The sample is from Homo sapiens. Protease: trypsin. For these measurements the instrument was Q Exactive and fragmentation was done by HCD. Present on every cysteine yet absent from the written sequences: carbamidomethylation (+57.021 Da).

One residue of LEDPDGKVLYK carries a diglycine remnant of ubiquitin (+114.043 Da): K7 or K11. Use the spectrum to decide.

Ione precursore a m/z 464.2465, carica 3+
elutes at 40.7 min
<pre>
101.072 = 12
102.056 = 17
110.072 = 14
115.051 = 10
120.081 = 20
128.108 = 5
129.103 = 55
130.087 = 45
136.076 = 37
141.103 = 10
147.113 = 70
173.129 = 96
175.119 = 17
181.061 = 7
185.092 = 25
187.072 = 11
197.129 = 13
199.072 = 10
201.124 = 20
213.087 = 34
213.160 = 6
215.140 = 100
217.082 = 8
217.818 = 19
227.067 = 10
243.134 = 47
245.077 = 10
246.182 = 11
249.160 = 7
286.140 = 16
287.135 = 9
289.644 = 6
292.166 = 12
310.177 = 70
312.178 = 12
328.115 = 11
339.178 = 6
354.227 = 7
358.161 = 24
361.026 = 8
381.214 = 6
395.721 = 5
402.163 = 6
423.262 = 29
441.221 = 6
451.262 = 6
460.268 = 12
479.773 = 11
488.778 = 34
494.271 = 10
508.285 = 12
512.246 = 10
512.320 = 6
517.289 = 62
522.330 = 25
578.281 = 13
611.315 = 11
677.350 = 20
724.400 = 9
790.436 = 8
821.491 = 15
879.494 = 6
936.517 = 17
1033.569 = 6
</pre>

The assignment to K7 agrees with y1 at 147.113, y3 at 423.262 and y4 at 522.330, while the assignment to K11 does not. Result: site K7, LEDPDGK(+114.04)VLYK.

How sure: confident
Ions assigned: {"102.056": "immonium E", "129.103": "y1-H2O", "130.087": "y1-NH3", "136.076": "immonium Y", "147.113": "y1", "185.092": "internal DP-CO", "213.087": "internal DP", "213.160": "internal VL", "215.140": "a2", "217.082": "internal ED-CO", "227.067": "internal ED-H2O", "243.134": "b2", "245.077": "internal ED", "292.166": "y2-H2O", "310.177": "y2", "328.115": "internal DPD", "358.161": "b3", "423.262": "y3", "508.285": "y8-H2O++", "512.246": "internal PDGK(+114.04)", "512.320": "internal GK(+114.04)VL", "517.289": "y8++", "522.330": "y4", "611.315": "internal PDGK(+114.04)V", "724.400": "internal PDGK(+114.04)VL", "821.491": "y6", "936.517": "y7", "1033.569": "y8"}
Probable co-eluting peptide: TVEGVLIVHEHR (3+, m/z 463.59): y1 175.119, b2 201.124, y2 312.178, y3 441.221, y4 578.281, y5 677.350, y6 790.436